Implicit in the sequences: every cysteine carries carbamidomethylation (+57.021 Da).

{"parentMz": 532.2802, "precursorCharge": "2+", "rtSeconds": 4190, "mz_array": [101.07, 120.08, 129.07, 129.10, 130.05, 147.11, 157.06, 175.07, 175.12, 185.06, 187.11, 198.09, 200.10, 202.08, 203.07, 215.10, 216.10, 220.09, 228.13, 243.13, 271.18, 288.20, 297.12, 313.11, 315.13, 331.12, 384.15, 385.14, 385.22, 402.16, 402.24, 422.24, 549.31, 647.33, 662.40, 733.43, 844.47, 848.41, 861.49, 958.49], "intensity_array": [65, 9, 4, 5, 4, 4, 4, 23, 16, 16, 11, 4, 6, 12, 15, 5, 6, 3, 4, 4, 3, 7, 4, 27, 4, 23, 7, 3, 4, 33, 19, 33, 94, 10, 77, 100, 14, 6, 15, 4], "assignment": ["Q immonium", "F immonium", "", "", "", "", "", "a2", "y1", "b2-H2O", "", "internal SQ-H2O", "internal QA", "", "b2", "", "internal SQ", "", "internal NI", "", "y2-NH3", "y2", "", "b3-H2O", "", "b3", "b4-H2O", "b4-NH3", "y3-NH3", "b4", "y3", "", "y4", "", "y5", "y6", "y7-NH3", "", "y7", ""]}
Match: DSQAIFNIR - high
Modified residues: none
Theoretical neutral mass: 1062.5458 Da
Precursor mass error: +0.0 ppm
Explained intensity: 83%
Measured neutral mass: 1062.546 Da
Residues whose order the peaks leave open: D1-S2

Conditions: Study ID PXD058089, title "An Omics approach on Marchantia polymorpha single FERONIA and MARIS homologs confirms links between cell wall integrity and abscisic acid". Derived from Marchantia polymorpha. The sample: run type: fraction series; material: thallus with rhizoids; pooled conditions: Tak-1, Tak-2, Mpfer-1, Mpmri-1; extract: strong cation exchange fractionation; fraction: SCX fraction 6. Proteins were cut into peptides with trypsin. These are HCD spectra acquired on Q Exactive Plus.